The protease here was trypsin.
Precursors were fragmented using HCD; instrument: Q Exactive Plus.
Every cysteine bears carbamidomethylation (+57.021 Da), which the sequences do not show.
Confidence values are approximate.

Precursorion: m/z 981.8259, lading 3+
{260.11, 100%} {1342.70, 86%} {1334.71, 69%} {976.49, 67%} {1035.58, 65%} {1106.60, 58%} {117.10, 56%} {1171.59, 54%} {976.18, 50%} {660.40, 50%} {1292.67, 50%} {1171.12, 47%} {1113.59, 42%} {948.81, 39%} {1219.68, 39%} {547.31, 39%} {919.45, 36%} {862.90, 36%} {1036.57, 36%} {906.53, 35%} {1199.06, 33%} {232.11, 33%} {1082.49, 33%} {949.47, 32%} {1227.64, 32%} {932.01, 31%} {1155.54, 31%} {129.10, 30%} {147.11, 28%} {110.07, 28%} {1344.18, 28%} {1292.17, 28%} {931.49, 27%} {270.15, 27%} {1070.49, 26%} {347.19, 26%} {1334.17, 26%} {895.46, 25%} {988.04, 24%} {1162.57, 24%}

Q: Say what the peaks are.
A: 147.11 -> y1, 347.19 -> y3, 547.31 -> y5, 660.40 -> y6, 906.53 -> y8, 1035.58 -> y9, 1106.60 -> y10, 1219.68 -> y11, 1334.71 -> y12, 931.49 -> y17(2+), 988.04 -> y18(2+), 1113.59 -> y20(2+), 1171.12 -> y21(2+), 1227.64 -> y22(2+), 1292.17 -> y23(2+), 1342.70 -> y24(2+), 895.46 -> y24(3+), 260.11 -> b2, 1082.49 -> b9, 862.90 -> b15(2+), 919.45 -> b16(2+), 129.10 -> y1-H2O, 1334.17 -> y24-NH3(2+), 232.11 -> a2, 110.07 -> imm. H, 1292.67 -> y23(2+) M+1

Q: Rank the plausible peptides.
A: VCTELDNHLGINDKDLAEFVISLAEK
How sure: 0.99